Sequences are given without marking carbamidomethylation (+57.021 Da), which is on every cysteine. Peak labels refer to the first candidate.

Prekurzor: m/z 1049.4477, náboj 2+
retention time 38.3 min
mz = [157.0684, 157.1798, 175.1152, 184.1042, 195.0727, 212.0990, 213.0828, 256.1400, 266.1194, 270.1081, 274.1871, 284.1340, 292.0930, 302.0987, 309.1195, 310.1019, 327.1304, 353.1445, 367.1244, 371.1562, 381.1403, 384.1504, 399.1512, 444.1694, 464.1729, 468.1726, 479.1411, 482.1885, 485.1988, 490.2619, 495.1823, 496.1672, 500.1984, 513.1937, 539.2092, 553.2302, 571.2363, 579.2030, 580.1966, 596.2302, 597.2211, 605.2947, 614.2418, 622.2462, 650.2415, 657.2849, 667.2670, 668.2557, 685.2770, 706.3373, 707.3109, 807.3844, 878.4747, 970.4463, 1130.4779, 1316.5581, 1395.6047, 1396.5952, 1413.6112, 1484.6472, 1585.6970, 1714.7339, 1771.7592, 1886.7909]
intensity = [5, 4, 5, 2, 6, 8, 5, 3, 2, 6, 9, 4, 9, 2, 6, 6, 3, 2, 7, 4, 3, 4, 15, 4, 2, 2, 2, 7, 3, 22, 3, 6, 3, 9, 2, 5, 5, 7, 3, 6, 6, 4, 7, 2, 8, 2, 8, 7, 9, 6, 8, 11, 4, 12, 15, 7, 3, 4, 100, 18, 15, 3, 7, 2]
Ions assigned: 1413.61: y11 | 490.26: y4 | 1484.65: y12 | 1585.70: y13 | 1130.48: y9 | 399.15: int PDGE | 970.45: y8 | 807.38: y7 | 274.19: y2 | 513.19: b5 | 685.28: b7 | 667.27: b7-H2O | 707.31: y11++ | 668.26: b7-NH3 | 367.12: b4-NH3 | 1316.56: y10 | 614.24: b6 | 1771.76: y15 | 310.10: b3-NH3 | 496.17: b5-NH3 | 270.11: int PDG | 706.34: y6 | 309.12: b3-H2O | 596.23: b6-H2O | 597.22: b6-NH3 | 571.24: int PDGETA | 384.15: b4 | 444.17: int PWC | 605.29: y5 | 1396.60: y11-NH3 | 327.13: b3 | 1395.60: y11-H2O | 500.20: int PDGET | 485.20: a5 | 495.18: b5-H2O | 1714.73: y14 | 657.28: a7 | 1886.79: y16 | 302.10: int DGE
Leading candidate: NPDGETAPWCYTTDSEVR
Certainty: very strong
Modifications: only the fixed ones | Chemical formula: C88H128N24O34S | Theoretical neutral mass: 2096.8745 Da | Error: +3.0 ppm | Share of listed intensity explained: 78% | Bond coverage: 14 of 17 | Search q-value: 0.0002 | Neutral mass: 2096.881 Da

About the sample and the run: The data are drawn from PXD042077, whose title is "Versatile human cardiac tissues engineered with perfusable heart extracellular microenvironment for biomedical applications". Sampled organism(s): Sus scrofa domesticus. Recorded for this sample: material: decellularized heart extracellular matrix hydrogel. Proteins were digested with trypsin. MS instrument: Q Exactive HF | fragmentation: HCD.